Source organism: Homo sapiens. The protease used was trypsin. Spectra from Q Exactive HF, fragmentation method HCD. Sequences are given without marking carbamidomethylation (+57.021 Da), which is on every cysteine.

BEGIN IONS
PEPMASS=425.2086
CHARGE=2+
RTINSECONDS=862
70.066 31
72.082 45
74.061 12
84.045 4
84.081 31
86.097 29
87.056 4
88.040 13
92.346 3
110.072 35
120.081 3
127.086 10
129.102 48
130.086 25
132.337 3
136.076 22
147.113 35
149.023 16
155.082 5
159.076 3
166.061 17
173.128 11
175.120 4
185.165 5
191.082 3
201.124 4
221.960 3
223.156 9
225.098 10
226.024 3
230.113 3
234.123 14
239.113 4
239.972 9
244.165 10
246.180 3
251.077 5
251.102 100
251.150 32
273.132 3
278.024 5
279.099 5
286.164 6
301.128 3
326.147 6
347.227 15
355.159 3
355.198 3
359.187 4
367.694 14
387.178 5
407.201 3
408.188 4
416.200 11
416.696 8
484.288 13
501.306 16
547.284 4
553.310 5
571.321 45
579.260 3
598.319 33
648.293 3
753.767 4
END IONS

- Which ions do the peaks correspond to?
  y1 +K 147.113, y2 +V 246.180, y3 +T 347.227, y4 +H 484.288, y5 +S 571.321, y5++ 286.164, y6++ +Y 367.694, b2 +DY 279.099, y1-H2O 129.102, y1-NH3 130.086, y5-H2O 553.310, y6-NH3++ 359.187, a1 88.040, a2 251.102, parent-H2O++ 416.200, parent-NH3++ 416.696, int(TV-CO) 173.128, int(TV) 201.124, int(SH) 225.098, int(HT) 239.113, int(SHT) 326.147, immonium V 72.082, immonium T 74.061, immonium K-NH3 84.081, immonium H 110.072, immonium Y 136.076

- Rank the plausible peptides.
  DYSHTVK [very strong]

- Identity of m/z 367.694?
  The signal at m/z 367.694 is annotated y6++: the last 6 residues (YSHTVK), charge 2+.

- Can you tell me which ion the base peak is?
  Ion: a2. m/z: 251.102. Corresponds to the first 2 residues (DY), charge 1+, minus CO.

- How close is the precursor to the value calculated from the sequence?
  That is an error of -0.2 ppm, since the calculated m/z is 425.2087.

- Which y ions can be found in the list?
  y1, y2, y3, y4, y5 and y6.